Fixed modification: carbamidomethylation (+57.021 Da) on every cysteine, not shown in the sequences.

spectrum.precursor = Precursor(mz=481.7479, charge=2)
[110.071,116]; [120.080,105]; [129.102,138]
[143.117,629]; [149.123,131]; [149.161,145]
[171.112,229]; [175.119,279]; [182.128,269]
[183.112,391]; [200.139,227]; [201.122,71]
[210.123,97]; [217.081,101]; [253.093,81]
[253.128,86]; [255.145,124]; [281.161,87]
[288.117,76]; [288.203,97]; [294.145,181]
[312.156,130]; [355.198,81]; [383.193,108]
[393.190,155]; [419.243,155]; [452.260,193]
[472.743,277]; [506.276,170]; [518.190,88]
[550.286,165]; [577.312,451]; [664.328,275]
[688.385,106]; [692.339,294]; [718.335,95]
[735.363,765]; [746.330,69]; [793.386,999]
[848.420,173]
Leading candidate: QVANMMIR - 0.99
Mods: none; Formula: C39H71N13O11S2; Calculated mass: 961.4837 Da; Mass error: -2.6 ppm; Intensity explained: 30%; Bonds covered: 6 of 7; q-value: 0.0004; Taxon: Homo sapiens; Residues whose order the peaks leave open: Q1-V2
Annotated peaks: 175.119 (y1) | 288.203 (y2) | 419.243 (y3) | 550.286 (y4) | 664.328 (y5) | 735.363 (y6) | 718.335 (y6-NH3) | 210.123 (b2-H2O) | 281.161 (b3-H2O) | 200.139 (a2) | 472.743 (prec-H2O^2+)
Likely also present: AVTDAIMSR, charge 2, m/z 482.25; its peaks: 171.112 (b2) | 393.190 (y3) | 506.276 (y4) | 577.312 (y5) | 692.339 (y6) | 793.386 (y7)

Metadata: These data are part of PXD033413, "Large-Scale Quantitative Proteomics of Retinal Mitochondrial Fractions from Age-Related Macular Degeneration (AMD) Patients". Sample species: Homo sapiens. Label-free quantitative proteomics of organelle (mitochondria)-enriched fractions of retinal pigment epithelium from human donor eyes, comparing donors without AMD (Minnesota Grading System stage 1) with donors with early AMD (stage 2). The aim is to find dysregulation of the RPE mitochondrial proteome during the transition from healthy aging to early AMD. The proteins were cleaved with trypsin. Mass spectrometer: Orbitrap Fusion Lumos.